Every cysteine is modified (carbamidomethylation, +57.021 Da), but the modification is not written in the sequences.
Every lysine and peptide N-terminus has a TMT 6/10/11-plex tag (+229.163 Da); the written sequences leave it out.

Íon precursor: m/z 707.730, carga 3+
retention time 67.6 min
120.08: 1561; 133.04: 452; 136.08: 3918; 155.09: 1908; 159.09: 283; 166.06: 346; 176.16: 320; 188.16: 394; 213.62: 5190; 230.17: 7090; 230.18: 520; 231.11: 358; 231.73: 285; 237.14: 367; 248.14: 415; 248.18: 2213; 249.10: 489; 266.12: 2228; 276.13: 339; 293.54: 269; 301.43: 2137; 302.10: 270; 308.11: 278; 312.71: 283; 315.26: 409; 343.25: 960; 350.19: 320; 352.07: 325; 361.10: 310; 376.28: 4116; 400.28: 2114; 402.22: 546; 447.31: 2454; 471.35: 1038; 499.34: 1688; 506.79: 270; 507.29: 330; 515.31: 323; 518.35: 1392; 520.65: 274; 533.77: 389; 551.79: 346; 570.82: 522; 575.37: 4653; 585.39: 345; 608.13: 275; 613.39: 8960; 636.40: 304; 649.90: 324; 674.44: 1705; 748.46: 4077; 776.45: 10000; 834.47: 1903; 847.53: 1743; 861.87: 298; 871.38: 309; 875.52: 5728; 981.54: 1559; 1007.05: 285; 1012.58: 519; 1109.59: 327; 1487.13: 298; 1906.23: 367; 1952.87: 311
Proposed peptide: LGVNYVHQFCVGAAK
Probability: 99%
Competing matches: -
PTMs: only the fixed ones
Monoisotopic mass: 2120.1607 Da
Bonds covered: 14 of 14
Peaks accounted for:
mz,ion
120.08,imm(F)
133.04,imm(C(cam))
136.08,imm(Y)
230.17,intact tag
237.14,int. VH
248.14,int. QF-28
266.12,int. HQ
276.13,int. QF
308.11,int. FC
315.26,a_1
343.25,b_1
376.28,y_1
400.28,b_2
447.31,y_2
471.35,a_3
499.34,b_3
506.79,b_7^2
507.29,b_7^2 isotope
518.35,y_3
570.82,b_8^2
575.37,y_4
585.39,a_4
613.39,b_4
674.44,y_5
748.46,a_5
776.45,b_5
834.47,y_6
847.53,a_6
875.52,b_6
981.54,y_7
1012.58,b_7
1109.59,y_8

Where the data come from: The analysed material came from Mus musculus. Recorded for this sample: run type: fraction series; material: hippocampus; time: 12 months of age; extract: RIPA-insoluble fraction (8 M urea, 2% SDS); tmt mix: wild type and N40K transgenic; fraction: 32. Proteins were digested with trypsin. Fragmentation by HCD; spectra measured on Q Exactive HF.